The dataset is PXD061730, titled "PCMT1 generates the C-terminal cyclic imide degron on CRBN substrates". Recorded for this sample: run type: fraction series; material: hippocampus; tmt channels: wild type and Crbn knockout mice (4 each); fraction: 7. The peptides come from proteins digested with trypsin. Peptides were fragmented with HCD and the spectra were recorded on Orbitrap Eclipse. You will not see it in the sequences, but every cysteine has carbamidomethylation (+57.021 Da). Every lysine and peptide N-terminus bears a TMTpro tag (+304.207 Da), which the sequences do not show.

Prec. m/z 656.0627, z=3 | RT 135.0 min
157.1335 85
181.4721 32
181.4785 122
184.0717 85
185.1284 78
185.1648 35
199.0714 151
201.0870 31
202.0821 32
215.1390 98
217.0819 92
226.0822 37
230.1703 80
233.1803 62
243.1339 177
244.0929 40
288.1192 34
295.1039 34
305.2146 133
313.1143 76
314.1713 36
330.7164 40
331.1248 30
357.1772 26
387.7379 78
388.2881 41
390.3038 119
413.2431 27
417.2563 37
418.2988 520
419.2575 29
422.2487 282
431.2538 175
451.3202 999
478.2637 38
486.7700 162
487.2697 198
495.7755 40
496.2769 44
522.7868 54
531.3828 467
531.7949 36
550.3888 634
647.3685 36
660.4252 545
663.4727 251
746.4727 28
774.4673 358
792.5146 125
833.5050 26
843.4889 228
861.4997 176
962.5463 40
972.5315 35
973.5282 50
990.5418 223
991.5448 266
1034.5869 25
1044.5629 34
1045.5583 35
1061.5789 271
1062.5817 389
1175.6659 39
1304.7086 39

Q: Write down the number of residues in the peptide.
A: Its length is 12 residues.

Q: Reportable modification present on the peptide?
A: No, nothing to report.

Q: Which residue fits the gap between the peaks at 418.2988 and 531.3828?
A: Gap of 113.0840 observed, consistent with residue mass 113.0841 for leucine or isoleucine (L/I).

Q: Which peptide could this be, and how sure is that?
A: ILENSEALELVK
ID confidence: confident, 99%
Other candidates: none

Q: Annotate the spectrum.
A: y1 451.3202, y2 550.3888, b3 660.4252, b1 418.2988, b2 531.3828, b4 774.4673, b7 1061.5789, b6 isotope 991.5448, y3 663.4727, b5-18 843.4889, b6 990.5418, int. LE 243.1339, b5 861.4997, int. SE-18 199.0714, whole tag 305.2146, y4 792.5146, a1 390.3038, int. LE-28 215.1390, int. SE 217.0819, int. AL-28 157.1335, int. NS-18 184.0717, int. AL 185.1284, int. ENS-18 313.1143, int. EN 244.0929, a6 962.5463, int. EN-18 226.0822, int. EAL 314.1713, b7-17 isotope 1045.5583, b6-18 972.5315, b7-17 1044.5629, int. SEA 288.1192, int. NS 202.0821, int. EA 201.0870, int. ENS 331.1248, a4 746.4727, a5 833.5050, int. LEN 357.1772

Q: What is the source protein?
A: Gamma-enolase (ENO2, P09104, Homo sapiens), residues 217 to 228; it is shared, with other genes numbering 1.

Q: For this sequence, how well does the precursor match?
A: The expected m/z is 656.0621, making the error +1.0 ppm.

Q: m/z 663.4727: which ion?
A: Peak m/z 663.4727 -> y3: the last 3 residues (LVK), charge 1+.

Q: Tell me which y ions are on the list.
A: y1, y2, y3 and y4.